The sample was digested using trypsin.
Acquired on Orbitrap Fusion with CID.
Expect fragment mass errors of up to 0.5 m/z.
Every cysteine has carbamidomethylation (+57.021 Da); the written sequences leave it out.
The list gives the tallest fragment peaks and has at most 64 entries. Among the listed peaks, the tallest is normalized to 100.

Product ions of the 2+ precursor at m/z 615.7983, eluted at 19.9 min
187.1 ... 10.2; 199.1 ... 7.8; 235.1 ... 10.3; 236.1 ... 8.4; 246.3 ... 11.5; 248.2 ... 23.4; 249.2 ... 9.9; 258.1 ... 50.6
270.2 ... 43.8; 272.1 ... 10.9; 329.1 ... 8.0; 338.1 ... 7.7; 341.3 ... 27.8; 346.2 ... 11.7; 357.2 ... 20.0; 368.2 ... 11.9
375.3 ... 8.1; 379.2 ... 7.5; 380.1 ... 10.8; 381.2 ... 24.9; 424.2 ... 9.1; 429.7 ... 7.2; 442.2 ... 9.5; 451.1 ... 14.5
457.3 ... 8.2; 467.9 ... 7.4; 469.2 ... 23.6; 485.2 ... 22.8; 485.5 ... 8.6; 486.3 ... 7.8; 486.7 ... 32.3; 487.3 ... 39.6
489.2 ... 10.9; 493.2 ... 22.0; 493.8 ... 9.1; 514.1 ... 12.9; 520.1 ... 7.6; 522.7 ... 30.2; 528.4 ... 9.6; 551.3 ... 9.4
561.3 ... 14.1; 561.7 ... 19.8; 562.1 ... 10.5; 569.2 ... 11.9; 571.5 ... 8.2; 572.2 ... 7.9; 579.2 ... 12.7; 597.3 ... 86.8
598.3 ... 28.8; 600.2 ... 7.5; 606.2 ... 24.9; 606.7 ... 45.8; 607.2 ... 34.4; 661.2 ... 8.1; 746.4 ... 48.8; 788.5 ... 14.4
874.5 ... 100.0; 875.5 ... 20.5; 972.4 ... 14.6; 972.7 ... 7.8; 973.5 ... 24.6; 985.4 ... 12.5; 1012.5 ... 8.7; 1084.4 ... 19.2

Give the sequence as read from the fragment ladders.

Neutral mass 1229.582 Da (precursor m/z 615.7983, 2+).

y series, read from the C-terminus, starting from water plus a proton (19.018):
y2 246.3: +227.3 = a gap, perhaps A + R, or K/Q + V, or L/I + N
y3 375.3: +129.0 = E
y4 489.2: +113.9 = N
y6 746.4: +257.2 = a gap, perhaps A + W, or C(+57.02) + P, or E + K/Q, or R + T
y7 874.5: +128.1 = K/Q
y8 973.5: +99.0 = V
From the last y ion to the intact peptide (MH+): 257.1 = a gap, perhaps A + W, or C(+57.02) + P, or E + K/Q, or R + T

b ions: N-terminus first, starting mass one proton (1.007):
b ion 187.1: +186.1 = a gap, perhaps W, or A + D, or E + G, or S + V
b ion 258.1: +71.0 = A
b ion 357.2: +99.1 = V
b ion 485.2: +128.0 = K/Q
b ion 985.4: +500.2 = residues not identified by this step
b ion 1084.4: +99.0 = V
(MH+ - H2O) less the final b ion: 128.2 = K/Q

Result: <186.1>AV(K/Q)<257.2>NEV(K/Q), incomplete where a mass is shown.

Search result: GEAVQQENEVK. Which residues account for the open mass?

186.1: GE, 186.064 by calculation
257.2: QE, 257.101 by calculation
Peptide mass: 1229.589 Da (calculated).

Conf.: 0.99
Assignments:
187.1 b2
246.3 y2
258.1 b3
329.1 a4
357.2 b4
375.3 y3
457.3 a5
485.2 b5
487.3 y8^2+
489.2 y4
522.7 y9^2+
600.2 y5-18
606.7 precursor-18^2+
746.4 y6
874.5 y7
875.5 y7 iso1
973.5 y8
985.4 b9
1084.4 b10